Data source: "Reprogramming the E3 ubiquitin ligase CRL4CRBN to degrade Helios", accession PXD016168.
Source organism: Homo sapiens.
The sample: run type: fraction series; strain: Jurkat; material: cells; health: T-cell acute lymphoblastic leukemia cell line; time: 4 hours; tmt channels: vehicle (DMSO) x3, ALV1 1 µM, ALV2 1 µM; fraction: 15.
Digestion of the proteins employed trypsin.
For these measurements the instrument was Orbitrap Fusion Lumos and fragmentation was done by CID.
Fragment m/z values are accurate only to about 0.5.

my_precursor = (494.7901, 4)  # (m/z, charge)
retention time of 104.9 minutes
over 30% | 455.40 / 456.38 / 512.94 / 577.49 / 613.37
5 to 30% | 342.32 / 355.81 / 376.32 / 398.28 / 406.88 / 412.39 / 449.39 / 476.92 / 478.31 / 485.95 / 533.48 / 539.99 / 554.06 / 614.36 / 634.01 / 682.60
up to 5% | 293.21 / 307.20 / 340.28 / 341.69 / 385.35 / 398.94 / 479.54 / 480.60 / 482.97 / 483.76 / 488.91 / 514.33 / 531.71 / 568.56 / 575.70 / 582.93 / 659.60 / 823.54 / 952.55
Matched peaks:
y1 +K[+229.1629]: 376.32
y5++: 406.88
y7++ +LV: 512.94
y8++ +E: 577.49
y9++ +L: 634.01
y10++ +P: 682.60
y10+++: 455.40
b3 +VRE: 385.35
b4 +E: 514.33
b5 +V: 613.37
b6++ +P: 355.81
b7 +L: 823.54
b7++: 412.39
b8 +E: 952.55
b8++: 476.92
b9++ +L: 533.48
b10++ +V: 582.93
b5 M+1: 614.36
Best match: VREEVPLELVEAHVK[+229.1629]
Confidence: 0.99
Alternative assignments: none
Molecular formula: C86[13C]4H151N22[15N]O26
Calculated mass: 1975.1305 Da
Mass error: +0.4 ppm
Share of listed intensity explained: 76%
Bond coverage: 9 of 14
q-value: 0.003
Protein match: SWI/SNF complex subunit SMARCC1 (SMARCC1, Q92922)
Position in protein: 725-739
Order taken from the database: V1-E3, E11-V14